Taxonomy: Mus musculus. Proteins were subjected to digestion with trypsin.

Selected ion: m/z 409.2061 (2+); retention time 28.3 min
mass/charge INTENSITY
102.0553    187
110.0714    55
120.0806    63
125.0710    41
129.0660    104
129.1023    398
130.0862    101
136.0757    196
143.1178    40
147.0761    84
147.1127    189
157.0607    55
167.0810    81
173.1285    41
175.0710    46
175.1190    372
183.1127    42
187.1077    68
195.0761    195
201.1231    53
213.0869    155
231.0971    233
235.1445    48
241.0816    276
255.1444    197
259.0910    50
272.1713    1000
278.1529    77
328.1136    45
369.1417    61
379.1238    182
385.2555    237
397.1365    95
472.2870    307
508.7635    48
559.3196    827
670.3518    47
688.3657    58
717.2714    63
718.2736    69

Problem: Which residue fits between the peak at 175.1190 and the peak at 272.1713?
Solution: A gap of 97.0523 fits proline (P), residue mass 97.0528.

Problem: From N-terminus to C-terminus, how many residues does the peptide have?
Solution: It has 7 residues.

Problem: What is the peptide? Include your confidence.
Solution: EESSIPR [0.99]

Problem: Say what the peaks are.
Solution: y1 +R (175.12), y2 +P (272.17), y3 +I (385.26), y4 +S (472.29), y5 +S (559.32), y6 +E (688.37), b2 +EE (259.09), y2-NH3 (255.14), y6-H2O (670.35), b2-H2O (241.08), b3-H2O (328.11), a1 (102.06), a2 (231.10), SS-CO internal (147.08), SS-H2O internal (157.06), SI-CO internal (173.13), SS internal (175.07), SI-H2O internal (183.11), SI internal (201.12)